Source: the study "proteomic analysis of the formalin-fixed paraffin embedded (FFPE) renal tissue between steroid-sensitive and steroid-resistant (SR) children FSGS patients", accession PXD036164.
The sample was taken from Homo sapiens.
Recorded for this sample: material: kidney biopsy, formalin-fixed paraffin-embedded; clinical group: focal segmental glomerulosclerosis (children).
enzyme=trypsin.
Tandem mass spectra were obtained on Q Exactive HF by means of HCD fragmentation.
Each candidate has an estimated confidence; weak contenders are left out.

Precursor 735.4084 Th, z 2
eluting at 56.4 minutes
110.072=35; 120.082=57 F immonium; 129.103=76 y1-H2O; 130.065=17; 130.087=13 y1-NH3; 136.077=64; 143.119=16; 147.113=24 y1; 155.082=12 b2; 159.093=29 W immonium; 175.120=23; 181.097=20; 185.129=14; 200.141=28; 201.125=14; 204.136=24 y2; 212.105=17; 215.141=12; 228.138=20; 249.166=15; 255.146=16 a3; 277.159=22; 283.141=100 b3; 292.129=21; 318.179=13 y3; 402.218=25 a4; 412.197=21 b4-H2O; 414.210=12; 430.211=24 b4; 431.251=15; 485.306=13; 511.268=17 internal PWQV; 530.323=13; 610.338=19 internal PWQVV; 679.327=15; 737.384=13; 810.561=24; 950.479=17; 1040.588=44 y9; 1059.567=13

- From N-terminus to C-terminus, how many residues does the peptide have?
  It contains 13 residues.

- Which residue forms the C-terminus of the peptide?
  Lysine, i.e. K.

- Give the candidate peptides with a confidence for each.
  PGQFPWQVVLNGK, 99%

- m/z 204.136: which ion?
  For m/z 204.136, the assignment is y2: the last 2 residues (GK), charge 1+.

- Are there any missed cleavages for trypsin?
  None present.

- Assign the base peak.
  m/z: 283.141 | Ion: b3 | Description: the first 3 residues (PGQ), charge 1+

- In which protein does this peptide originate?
  Coagulation factor IX (F9, P00740), residues 235 to 247.